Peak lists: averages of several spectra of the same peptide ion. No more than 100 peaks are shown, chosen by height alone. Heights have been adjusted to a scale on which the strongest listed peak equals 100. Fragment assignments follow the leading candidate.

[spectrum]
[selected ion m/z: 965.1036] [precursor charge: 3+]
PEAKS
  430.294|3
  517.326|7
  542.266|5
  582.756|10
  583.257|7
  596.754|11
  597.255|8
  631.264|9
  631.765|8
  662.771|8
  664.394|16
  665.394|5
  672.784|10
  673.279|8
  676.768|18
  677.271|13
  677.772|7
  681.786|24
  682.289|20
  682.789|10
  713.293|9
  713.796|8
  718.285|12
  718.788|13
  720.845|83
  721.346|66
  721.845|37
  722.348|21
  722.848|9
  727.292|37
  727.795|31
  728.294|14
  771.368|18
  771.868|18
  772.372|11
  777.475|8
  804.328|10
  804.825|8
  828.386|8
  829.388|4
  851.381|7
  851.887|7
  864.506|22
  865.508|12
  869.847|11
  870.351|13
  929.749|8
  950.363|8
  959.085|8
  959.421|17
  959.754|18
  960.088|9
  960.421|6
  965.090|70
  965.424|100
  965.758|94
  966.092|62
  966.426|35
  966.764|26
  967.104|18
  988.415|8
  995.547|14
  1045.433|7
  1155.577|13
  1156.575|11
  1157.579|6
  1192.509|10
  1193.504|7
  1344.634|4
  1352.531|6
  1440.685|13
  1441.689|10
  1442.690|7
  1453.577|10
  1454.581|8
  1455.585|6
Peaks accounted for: y4 430.29 | y5 517.33 | b5 542.27 | b11²⁺ 596.75 | b11²⁺ M+1 597.26 | y6 664.39 | y6 M+1 665.39 | b12²⁺ 676.77 | b12²⁺ M+1 677.27 | b12²⁺ M+2 677.77 | b13-H2O²⁺ 718.29 | b13-H2O²⁺ M+1 718.79 | y13²⁺ 720.85 | y13²⁺ M+1 721.35 | y13²⁺ M+2 721.85 | y13²⁺ M+3 722.35 | b13²⁺ 727.29 | b13²⁺ M+1 727.80 | b13²⁺ M+2 728.29 | y14²⁺ 771.37 | y14²⁺ M+1 771.87 | y14²⁺ M+2 772.37 | y7 777.48 | b15²⁺ 804.33 | b15²⁺ M+1 804.83 | b8 828.39 | b8 M+1 829.39 | y15²⁺ 851.38 | y15²⁺ M+1 851.89 | y8 864.51 | y8 M+1 865.51 | b16²⁺ 869.85 | b16²⁺ M+1 870.35 | precursor-H2O³⁺ 959.09 | precursor-NH3³⁺ 959.42 | precursor-NH3³⁺ M+1 959.75 | precursor-NH3³⁺ M+2 960.09 | a9 960.42 | precursor³⁺ 965.09 | precursor³⁺ M+1 965.42 | precursor³⁺ M+2 965.76 | precursor³⁺ M+3 966.09 | b9 988.42 | y9 995.55 | b10 1045.43 | y10 1155.58 | y10 M+1 1156.58 | y10 M+2 1157.58 | b11 1192.51 | b11 M+1 1193.50 | b12 1352.53 | y13 1440.69 | y13 M+1 1441.69 | y13 M+2 1442.69 | b13 1453.58 | b13 M+1 1454.58 | b13 M+2 1455.59
Possible sequences:
#1 LSGFHASQC(cam)GFC(cam)TPGMC(cam)MSIFSALVK [99%]
Monoisotopic mass: 2892.2890 Da
Matched intensity: 82%
Bonds covered: 15 of 25

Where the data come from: The material is from Zea mays. Fragmented by CID.